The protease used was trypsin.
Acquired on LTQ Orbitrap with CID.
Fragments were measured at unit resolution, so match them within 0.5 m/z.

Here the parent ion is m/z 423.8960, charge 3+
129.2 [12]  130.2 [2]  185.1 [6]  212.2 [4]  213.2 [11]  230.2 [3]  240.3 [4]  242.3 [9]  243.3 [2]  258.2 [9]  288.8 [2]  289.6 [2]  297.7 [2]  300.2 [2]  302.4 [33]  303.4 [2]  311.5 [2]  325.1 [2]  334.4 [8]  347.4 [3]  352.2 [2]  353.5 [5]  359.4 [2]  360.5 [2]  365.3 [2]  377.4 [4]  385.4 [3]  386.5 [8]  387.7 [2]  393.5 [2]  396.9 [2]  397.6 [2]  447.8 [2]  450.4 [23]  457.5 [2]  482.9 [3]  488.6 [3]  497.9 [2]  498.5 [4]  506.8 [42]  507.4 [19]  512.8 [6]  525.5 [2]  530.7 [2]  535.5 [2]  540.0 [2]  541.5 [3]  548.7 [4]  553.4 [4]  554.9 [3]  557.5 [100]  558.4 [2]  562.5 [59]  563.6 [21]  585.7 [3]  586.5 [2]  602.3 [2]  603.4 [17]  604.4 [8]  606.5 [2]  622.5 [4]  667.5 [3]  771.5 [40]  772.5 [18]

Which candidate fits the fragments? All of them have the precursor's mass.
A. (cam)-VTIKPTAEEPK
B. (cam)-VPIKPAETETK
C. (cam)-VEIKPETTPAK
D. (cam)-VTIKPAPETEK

Best fit: D

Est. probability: 0.85
Peak annotations: 129.2 (a1+ or y1-H2O+); 230.2 (a2+); 240.3 (b2-H2O+); 258.2 (b2+); 302.4 (y5++); 334.4 (b6++); 386.5 (y7++); 450.4 (y8++); 506.8 (y9++); 557.5 (y10++); 562.5 (b10++); 603.4 (y5+); 604.4 (y5+ M+1); 667.5 (b6+); 771.5 (y7+); 772.5 (y7+ M+1)